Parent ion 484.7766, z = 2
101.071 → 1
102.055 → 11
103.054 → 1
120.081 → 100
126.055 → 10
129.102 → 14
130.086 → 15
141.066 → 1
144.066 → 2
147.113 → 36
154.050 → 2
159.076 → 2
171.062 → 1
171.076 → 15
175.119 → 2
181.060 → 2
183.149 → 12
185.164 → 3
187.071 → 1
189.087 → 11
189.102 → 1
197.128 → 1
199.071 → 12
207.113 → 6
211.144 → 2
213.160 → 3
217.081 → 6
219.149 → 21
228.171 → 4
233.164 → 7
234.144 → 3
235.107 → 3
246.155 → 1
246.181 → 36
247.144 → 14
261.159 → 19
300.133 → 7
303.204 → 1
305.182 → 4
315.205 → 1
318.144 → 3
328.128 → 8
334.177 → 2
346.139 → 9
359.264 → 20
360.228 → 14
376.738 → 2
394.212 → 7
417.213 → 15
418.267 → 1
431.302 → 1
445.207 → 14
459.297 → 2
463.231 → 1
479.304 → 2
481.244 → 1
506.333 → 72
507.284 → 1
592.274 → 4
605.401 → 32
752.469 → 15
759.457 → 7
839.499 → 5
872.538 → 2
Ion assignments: a1 = 102.055, imm. F = 120.081, y1-H2O = 129.102, y1-NH3 = 130.086, y1 = 147.113, internal LV-CO = 185.164, a2 = 189.087, b2-H2O = 199.071, internal SF-CO = 207.113, internal LV = 213.160, b2 = 217.081, internal FV-CO = 219.149, y2-H2O = 228.171, internal FL-CO = 233.164, internal SF = 235.107, y2 = 246.181, internal FV = 247.144, internal FL = 261.159, y5++ = 303.204, internal SFV = 334.177, b3-H2O = 346.139, y3 = 359.264, internal VFL = 360.228, y6++ = 376.738, internal FVF = 394.212, b4-H2O = 445.207, internal VFLV = 459.297, internal SFVF = 481.244, y4 = 506.333, b5-H2O = 592.274, y5 = 605.401, y6 = 752.469, y7 = 839.499
Shortlist: {"ESFVFLVK": "high, 99%"}
Chemical formula: C48H73N9O12; Mass error: +0.8 ppm; Observed mass: 967.539 Da; Order not shown by the fragments: none

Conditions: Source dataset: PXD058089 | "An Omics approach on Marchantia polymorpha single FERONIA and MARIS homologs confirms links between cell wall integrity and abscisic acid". The biological source of the sample is Marchantia polymorpha. Peptides were produced with trypsin as the protease. Instrument: Q Exactive Plus; fragmentation: HCD.